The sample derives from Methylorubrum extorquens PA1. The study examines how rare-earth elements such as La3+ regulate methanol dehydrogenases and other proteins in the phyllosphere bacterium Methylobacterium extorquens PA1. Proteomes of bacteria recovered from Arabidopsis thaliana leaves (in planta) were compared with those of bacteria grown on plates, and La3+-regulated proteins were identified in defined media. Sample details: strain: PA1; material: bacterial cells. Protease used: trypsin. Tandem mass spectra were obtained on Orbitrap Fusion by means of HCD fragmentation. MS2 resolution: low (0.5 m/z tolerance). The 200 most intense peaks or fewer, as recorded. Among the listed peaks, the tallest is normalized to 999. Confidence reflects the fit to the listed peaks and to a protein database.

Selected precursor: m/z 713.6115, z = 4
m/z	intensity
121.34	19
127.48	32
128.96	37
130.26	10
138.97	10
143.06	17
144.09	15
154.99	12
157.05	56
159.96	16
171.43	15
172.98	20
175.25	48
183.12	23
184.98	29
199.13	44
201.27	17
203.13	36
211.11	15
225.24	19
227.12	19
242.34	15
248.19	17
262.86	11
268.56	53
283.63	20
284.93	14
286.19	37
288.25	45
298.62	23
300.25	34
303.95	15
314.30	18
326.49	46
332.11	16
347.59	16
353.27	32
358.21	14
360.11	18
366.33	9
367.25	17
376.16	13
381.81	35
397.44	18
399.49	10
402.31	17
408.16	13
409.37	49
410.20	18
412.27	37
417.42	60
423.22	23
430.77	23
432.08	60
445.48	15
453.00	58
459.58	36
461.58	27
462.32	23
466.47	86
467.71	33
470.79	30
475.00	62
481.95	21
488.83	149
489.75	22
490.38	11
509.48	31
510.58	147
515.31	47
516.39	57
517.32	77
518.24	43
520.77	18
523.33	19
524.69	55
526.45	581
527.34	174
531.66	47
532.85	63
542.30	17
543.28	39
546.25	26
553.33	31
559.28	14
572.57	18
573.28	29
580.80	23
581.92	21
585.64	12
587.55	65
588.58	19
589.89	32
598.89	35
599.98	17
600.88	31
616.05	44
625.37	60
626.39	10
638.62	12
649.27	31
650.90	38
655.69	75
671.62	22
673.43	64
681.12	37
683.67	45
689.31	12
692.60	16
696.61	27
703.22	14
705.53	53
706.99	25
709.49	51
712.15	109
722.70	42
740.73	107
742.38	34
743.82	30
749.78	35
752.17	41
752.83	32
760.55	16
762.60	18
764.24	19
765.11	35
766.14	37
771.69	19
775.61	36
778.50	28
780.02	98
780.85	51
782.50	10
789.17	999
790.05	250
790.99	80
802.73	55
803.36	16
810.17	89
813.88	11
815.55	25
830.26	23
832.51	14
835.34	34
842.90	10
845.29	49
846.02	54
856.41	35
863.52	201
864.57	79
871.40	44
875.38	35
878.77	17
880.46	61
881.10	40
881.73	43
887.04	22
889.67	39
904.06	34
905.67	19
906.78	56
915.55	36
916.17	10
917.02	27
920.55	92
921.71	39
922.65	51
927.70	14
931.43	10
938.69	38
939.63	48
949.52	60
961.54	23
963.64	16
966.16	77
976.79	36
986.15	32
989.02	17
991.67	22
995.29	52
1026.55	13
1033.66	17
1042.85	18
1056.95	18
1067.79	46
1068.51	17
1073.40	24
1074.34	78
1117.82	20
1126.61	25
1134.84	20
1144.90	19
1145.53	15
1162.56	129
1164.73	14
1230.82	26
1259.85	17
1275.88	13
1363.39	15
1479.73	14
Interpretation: SDEREFVLADIPGLIEGAHEGVGLGDR, 99%
Molecular formula: C123H195N35O43
Calculated monoisotopic mass: 2850.4148 Da
Share of listed intensity explained: 29%
Bond coverage: 9 of 26
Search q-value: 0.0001
Protein: GTPase Obg (obg, A9VYM4)
Protein's organism: Methylorubrum extorquens
Precursor neutral mass: 2850.417 Da
Peak annotations: 203.13 b2, 488.83 b8++, 517.32 y5, 526.45 y16+++, 673.43 y7, 740.73 y15++, 780.02 y16-H2O++, 789.17 y16++, 863.52 b7, 864.57 b7 isotope, 939.63 y9, 1162.56 b10